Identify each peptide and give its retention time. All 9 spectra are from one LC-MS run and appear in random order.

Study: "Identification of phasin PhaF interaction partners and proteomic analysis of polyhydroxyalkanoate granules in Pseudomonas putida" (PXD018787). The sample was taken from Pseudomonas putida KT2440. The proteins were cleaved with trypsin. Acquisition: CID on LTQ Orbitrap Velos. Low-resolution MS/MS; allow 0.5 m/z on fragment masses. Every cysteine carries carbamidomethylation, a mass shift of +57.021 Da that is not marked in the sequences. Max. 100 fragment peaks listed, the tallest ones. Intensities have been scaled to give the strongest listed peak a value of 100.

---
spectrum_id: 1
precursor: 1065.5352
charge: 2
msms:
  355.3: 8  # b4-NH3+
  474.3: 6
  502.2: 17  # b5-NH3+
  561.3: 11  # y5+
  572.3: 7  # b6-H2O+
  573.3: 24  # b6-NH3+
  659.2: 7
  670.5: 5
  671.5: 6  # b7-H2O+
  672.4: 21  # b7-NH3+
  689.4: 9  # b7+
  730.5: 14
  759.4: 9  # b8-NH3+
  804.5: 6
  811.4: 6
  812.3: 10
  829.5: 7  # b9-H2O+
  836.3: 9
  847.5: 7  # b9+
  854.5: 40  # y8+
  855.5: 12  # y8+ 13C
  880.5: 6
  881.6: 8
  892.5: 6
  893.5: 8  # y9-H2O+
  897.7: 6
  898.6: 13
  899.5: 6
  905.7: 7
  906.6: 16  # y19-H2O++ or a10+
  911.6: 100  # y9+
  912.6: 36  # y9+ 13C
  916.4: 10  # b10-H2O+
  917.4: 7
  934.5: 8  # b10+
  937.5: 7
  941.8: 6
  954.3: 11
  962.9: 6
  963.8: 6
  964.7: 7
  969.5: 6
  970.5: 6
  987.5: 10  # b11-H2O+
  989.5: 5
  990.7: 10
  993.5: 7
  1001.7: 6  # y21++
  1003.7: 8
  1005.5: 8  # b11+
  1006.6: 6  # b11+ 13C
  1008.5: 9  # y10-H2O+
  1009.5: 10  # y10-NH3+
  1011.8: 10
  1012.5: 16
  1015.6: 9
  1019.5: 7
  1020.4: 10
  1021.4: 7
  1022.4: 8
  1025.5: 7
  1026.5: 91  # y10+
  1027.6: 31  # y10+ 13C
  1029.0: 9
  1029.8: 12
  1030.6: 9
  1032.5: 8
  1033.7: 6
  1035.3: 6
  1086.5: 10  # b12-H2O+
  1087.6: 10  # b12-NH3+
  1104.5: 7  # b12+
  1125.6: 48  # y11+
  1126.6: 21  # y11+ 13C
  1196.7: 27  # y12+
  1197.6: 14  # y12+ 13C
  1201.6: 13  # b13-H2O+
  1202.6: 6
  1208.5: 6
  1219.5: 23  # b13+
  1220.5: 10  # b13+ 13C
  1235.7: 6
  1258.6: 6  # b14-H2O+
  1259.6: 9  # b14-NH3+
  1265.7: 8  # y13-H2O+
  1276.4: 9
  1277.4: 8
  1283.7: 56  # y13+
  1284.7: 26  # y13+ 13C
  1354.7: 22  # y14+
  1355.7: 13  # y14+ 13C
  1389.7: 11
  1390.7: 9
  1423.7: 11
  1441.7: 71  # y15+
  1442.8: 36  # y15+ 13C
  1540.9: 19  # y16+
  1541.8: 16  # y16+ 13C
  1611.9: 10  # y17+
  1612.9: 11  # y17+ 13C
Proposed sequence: QGDAFAVSASAVDGPPVVDSLK [almost certain]
Recorded at 55.0 min

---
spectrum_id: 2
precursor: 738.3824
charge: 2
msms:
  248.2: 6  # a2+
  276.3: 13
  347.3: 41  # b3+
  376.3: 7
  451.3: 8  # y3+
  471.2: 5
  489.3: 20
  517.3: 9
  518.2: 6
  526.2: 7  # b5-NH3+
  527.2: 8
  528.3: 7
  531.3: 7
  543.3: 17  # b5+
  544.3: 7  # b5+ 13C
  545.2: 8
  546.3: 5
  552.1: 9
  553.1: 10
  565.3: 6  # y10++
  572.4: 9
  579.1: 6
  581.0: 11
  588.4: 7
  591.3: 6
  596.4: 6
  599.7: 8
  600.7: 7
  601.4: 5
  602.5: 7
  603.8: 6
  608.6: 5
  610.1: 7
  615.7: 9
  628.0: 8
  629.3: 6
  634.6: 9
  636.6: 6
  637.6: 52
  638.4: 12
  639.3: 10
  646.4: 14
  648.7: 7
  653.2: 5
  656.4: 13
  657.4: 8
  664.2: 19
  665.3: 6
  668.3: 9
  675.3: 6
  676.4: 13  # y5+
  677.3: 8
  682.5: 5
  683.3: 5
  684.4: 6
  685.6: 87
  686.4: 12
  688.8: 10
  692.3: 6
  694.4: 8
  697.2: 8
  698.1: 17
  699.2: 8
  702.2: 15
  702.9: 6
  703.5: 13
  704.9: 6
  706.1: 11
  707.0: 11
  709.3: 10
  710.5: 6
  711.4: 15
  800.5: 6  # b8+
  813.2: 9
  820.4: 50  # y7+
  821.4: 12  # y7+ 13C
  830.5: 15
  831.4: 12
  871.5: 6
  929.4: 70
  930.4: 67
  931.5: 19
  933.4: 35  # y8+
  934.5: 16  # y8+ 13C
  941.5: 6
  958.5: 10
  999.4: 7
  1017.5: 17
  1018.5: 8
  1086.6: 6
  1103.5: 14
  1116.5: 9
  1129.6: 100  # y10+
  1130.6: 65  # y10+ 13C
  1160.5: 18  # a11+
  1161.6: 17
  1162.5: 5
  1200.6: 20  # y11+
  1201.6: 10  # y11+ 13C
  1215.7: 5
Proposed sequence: M(+15.99)QAPVLSGPQYLR [almost certain]
Recorded at 43.8 min

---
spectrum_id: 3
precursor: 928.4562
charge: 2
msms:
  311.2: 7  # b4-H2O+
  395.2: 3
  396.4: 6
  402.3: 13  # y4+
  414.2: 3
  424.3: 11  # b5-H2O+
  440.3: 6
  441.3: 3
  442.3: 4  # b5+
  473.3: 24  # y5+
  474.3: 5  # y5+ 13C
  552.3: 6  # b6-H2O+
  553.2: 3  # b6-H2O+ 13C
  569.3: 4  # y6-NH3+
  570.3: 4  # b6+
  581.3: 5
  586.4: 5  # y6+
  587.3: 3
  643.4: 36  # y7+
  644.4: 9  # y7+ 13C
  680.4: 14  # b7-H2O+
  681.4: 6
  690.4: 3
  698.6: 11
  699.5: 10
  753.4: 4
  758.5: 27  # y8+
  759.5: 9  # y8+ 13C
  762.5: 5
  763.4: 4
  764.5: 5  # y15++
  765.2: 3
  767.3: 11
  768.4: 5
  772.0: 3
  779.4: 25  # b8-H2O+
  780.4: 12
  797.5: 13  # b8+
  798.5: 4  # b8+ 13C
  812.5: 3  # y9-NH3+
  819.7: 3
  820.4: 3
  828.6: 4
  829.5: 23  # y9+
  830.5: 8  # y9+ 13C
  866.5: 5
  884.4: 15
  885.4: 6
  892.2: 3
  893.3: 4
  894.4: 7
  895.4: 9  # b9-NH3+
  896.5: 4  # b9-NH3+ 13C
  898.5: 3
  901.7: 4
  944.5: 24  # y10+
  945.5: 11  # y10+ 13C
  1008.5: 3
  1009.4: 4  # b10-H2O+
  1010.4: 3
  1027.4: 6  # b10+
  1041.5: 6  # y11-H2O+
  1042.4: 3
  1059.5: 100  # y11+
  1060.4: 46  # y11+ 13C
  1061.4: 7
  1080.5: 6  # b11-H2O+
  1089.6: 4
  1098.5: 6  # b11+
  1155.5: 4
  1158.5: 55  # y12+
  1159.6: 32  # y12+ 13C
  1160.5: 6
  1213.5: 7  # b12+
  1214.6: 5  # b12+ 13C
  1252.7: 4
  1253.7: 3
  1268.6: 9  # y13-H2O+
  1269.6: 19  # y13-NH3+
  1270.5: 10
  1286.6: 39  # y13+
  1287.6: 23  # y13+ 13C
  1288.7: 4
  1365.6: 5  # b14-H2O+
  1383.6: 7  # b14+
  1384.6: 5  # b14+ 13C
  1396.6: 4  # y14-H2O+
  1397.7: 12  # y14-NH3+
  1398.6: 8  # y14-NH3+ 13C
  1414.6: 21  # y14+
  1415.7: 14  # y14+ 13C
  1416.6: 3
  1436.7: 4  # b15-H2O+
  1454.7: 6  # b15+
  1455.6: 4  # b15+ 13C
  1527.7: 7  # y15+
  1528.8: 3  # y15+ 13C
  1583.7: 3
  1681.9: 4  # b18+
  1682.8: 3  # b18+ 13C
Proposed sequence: EAGALQQVDDADGLAGAVR [almost certain]
Recorded at 48.3 min

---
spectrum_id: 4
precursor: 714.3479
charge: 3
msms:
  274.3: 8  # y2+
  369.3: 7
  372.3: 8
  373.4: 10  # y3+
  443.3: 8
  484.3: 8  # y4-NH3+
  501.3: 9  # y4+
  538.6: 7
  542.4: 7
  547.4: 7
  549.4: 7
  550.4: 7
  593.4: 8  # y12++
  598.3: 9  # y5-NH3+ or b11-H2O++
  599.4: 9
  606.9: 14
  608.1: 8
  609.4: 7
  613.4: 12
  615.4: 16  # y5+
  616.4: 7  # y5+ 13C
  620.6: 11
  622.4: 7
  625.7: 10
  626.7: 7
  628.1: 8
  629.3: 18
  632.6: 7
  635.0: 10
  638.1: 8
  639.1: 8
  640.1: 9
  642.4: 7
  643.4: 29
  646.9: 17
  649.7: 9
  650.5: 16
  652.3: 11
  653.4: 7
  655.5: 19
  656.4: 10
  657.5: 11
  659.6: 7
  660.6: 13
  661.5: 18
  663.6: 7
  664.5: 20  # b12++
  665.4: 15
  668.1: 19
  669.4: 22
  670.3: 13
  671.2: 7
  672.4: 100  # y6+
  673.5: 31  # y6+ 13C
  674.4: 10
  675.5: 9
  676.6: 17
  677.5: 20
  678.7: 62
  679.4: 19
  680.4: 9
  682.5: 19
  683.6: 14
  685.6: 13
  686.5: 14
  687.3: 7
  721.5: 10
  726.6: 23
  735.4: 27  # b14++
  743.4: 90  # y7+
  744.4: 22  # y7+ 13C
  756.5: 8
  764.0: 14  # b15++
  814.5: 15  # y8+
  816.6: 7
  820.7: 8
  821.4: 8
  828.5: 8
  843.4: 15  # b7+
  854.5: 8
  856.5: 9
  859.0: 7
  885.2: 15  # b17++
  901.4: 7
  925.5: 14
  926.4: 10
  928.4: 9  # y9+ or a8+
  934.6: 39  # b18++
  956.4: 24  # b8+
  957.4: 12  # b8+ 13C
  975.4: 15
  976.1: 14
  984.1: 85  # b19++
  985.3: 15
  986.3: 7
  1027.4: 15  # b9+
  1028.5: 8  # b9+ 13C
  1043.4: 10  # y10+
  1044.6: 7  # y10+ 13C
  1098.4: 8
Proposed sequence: GEHYDQLIAADNAAGNQVVR [almost certain]
Recorded at 41.8 min

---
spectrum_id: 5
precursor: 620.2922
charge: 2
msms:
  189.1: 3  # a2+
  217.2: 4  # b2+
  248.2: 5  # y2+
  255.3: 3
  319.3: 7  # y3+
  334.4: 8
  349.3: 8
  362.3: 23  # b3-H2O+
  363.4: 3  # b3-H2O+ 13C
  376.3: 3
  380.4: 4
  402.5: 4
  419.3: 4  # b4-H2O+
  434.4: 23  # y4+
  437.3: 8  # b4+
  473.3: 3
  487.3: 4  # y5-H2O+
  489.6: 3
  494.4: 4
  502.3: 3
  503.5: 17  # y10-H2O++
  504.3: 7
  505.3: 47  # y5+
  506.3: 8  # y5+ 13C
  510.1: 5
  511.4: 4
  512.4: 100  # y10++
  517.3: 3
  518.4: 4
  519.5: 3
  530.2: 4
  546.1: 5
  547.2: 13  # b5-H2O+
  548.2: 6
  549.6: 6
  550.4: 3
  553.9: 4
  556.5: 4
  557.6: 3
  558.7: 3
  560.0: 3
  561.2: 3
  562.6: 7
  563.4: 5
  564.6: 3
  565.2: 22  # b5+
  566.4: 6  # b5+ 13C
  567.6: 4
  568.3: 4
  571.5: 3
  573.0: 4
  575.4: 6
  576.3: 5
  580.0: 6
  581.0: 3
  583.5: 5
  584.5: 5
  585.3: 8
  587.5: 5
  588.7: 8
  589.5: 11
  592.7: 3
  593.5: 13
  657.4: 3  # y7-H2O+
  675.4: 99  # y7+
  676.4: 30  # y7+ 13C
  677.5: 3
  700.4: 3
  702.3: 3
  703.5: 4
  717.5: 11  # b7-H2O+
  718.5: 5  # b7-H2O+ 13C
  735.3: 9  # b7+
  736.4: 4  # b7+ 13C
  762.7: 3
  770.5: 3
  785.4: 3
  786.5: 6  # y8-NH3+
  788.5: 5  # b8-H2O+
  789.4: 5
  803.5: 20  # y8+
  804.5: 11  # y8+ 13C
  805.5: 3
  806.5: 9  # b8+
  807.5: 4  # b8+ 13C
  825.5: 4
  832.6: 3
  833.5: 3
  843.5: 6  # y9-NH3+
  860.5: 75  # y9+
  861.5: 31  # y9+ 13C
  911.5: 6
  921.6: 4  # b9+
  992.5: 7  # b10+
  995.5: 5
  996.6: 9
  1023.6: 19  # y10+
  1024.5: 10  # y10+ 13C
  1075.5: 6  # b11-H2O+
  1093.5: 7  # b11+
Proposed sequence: DTYGQGLADATK [almost certain]
Recorded at 35.6 min

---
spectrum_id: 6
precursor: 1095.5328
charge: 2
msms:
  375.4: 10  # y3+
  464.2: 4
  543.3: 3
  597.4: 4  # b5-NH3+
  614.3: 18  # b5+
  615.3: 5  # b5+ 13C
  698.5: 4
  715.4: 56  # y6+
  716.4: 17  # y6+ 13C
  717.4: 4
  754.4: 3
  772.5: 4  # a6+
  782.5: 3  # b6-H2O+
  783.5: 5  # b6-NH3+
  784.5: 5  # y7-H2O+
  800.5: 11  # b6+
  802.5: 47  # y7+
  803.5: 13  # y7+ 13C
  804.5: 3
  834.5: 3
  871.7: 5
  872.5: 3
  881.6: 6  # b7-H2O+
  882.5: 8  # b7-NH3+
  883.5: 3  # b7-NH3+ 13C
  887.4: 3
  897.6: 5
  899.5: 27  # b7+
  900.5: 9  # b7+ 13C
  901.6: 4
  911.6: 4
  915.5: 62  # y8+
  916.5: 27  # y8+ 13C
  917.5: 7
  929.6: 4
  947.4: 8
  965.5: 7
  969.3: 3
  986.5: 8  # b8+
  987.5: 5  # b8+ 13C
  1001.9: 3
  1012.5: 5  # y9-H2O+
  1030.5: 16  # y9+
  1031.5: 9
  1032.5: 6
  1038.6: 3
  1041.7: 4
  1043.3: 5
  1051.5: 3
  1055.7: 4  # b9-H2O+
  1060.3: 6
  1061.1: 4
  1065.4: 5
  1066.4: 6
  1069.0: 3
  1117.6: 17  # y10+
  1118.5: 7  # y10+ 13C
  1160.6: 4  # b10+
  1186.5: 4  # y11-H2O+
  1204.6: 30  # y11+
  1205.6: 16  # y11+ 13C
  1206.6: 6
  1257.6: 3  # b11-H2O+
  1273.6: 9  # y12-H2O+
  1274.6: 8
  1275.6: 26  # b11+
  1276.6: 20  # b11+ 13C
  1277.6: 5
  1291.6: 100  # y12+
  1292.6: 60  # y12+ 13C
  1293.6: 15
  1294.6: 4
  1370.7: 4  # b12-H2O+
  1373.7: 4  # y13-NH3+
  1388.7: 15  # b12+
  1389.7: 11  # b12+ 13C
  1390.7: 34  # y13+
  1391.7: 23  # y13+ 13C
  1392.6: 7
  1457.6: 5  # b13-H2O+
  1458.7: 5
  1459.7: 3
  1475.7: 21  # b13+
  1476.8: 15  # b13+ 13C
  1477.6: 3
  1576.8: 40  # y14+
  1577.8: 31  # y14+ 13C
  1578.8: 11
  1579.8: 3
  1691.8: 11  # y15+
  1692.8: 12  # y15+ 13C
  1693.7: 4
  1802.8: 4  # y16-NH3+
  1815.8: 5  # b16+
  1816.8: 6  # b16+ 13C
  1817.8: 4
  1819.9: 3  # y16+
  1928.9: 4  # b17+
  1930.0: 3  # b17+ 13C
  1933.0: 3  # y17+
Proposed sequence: KELQDWVSSSDLSPQDISR [almost certain]
Recorded at 50.3 min

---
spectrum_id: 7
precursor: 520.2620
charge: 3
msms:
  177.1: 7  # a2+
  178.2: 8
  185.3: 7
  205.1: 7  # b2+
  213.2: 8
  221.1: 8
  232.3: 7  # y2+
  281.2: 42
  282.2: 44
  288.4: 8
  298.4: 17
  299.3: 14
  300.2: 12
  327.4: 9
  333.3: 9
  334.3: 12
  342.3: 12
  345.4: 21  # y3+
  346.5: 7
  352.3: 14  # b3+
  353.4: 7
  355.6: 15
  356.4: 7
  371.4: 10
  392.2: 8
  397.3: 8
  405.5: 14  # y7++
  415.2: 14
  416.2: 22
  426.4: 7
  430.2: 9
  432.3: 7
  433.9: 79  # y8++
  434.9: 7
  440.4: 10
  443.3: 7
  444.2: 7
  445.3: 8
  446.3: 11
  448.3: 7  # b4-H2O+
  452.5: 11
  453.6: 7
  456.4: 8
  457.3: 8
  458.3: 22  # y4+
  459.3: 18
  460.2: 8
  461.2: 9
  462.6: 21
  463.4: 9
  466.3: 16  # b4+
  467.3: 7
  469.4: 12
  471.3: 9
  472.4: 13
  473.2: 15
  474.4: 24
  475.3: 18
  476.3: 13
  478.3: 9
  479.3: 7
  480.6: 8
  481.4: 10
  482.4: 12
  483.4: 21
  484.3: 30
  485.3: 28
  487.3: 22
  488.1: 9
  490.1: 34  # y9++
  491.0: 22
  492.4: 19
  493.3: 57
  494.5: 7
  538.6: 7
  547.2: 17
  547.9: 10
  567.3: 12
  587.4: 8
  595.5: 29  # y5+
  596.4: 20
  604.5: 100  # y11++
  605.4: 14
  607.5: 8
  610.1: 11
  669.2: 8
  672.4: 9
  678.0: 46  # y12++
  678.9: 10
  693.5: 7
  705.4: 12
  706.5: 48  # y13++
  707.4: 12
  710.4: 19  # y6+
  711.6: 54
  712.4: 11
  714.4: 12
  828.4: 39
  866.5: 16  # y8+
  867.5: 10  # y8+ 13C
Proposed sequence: M(+15.99)GFNNLGVDHLLGR [almost certain]
Recorded at 50.6 min

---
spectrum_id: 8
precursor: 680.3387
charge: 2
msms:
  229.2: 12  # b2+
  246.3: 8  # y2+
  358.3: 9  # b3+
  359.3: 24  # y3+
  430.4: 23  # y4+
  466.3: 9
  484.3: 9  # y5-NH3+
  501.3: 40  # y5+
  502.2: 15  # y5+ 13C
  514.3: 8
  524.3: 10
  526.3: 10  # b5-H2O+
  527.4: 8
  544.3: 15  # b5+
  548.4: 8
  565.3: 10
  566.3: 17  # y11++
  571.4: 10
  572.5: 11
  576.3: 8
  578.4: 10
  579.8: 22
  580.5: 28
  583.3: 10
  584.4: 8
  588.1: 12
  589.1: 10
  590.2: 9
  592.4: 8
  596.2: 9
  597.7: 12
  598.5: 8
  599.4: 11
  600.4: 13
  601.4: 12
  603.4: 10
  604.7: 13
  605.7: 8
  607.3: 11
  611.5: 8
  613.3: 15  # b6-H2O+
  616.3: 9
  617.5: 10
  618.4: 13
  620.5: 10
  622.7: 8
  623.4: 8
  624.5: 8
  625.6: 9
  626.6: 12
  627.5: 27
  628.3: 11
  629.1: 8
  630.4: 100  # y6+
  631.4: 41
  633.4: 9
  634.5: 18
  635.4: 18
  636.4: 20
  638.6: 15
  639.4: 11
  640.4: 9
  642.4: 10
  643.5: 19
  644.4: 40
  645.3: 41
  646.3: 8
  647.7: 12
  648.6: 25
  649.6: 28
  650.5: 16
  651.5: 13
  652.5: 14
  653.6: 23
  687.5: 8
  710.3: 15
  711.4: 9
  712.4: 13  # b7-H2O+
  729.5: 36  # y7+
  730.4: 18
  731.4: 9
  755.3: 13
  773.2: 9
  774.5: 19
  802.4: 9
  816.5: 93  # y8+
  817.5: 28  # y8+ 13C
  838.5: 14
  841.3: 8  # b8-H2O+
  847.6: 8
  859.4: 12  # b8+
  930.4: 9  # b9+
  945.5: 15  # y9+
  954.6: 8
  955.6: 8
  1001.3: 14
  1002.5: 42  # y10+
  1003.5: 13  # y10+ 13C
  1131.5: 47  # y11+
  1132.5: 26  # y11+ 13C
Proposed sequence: VEEGESVEAALAR [almost certain]
Recorded at 41.6 min

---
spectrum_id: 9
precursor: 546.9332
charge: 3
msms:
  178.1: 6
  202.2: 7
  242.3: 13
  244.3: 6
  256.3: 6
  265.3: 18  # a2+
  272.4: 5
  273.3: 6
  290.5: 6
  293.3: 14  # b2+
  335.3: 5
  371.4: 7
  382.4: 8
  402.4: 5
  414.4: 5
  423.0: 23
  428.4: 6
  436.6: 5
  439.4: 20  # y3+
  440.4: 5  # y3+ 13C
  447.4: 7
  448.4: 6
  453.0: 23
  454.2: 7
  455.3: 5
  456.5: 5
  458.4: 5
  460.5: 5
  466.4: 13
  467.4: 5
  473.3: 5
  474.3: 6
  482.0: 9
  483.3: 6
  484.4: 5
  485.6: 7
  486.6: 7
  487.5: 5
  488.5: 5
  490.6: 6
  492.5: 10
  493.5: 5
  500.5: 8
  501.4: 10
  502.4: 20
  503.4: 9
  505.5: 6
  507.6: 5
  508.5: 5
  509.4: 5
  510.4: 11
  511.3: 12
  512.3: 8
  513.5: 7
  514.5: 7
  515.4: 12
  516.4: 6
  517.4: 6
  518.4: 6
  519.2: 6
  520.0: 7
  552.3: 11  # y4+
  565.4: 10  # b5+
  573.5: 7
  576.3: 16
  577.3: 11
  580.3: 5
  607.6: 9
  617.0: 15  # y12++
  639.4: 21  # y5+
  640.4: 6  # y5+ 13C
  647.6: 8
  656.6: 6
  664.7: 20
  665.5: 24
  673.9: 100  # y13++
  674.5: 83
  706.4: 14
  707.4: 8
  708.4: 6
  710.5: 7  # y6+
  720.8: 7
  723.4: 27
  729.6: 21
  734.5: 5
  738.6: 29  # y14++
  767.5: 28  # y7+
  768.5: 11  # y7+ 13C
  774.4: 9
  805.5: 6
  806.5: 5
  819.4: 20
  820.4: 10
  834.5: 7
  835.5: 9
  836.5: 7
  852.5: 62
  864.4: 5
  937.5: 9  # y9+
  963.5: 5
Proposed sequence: YENSAHGIGASLTYR [almost certain]
Recorded at 36.7 min